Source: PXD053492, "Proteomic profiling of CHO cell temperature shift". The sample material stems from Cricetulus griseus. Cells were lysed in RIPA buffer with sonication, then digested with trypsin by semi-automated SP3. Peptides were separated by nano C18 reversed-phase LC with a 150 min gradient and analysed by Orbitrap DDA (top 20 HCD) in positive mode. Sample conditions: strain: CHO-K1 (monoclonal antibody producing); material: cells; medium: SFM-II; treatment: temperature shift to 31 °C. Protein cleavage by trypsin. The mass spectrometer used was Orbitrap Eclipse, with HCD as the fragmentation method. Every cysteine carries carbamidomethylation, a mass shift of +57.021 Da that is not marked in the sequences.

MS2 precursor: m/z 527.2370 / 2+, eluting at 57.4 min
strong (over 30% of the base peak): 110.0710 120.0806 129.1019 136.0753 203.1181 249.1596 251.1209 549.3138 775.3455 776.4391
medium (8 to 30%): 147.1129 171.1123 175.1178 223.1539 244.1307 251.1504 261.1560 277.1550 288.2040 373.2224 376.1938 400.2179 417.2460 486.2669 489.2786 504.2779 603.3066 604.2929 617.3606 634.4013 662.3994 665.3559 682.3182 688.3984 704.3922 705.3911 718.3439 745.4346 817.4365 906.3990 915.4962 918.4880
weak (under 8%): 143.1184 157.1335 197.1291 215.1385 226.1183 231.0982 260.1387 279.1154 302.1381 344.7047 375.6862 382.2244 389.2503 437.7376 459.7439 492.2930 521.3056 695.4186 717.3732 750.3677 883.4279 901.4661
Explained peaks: y7 775.3455, a2 251.1209, immonium F 120.0806, y5 603.3066, y8 906.3990, y1 175.1178, y3 417.2460, y6 718.3439, y3-NH3 400.2179, b2 279.1154
Proposed sequence: FMGDADLER
How sure: almost certain
Modified residues: none; Theoretical neutral mass: 1052.4597 Da; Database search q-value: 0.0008; Source protein: Catenin delta-1 isoform X9 (Ctnnd1, A0A9J7JUF5); Residues the ladder does not order: A5-D6, L7-E8
Probably co-isolated: HLAGLGLTEAIDKNK, charge 3, m/z 527.30; its peaks: y1 147.1129, b2 251.1504, y2 261.1560, y3 389.2503, b5 492.2930, y4 504.2779, b6 549.3138, y5 617.3606, b7 662.3994, y6 688.3984, y7 817.4365, y8 918.4880